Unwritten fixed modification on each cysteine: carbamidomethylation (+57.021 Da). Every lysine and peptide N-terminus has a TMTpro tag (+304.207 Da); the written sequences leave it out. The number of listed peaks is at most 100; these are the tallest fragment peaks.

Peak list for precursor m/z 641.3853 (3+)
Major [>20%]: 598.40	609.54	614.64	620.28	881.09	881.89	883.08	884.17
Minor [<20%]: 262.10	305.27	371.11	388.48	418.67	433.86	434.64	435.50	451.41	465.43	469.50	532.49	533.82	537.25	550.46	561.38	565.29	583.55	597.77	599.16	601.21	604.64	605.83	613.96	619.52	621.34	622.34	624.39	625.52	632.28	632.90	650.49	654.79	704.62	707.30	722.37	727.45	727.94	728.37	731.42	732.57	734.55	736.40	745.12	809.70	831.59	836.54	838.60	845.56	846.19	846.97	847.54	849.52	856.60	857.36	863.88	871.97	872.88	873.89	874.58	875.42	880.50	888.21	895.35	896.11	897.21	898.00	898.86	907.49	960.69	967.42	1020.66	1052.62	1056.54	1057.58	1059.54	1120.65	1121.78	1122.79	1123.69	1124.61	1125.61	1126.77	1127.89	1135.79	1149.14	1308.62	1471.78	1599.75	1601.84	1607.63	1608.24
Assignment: EKAEEIYK - fairly confident, 90%
Mods: only the fixed ones
Formula: C69[13C]21H147N13[15N]6O25
Precursor error: -0.1 ppm
Share of listed intensity explained: 15%
Protein match: Regulator of G-protein signaling 9 (Rgs9, O54828)
Protein positions: 345-352
Order taken from the database: none
Fragment assignments: 433.86 (b2++) | 451.41 (y1+) | 469.50 (b3++) | 533.82 (b4++) | 598.40 (b5++) | 614.64 (y2+) | 654.79 (b6++) | 727.45 (y3+) | 745.12 (y7++) | 856.60 (y4+) | 1056.54 (y6+) | 1057.58 (y6+ M+1)

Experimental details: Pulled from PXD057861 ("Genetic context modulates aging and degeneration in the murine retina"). The biological material was derived from Mus musculus. Peptides were generated by digestion with trypsin. Setup: Orbitrap Eclipse, CID. Expect fragment mass errors of up to 0.5 m/z.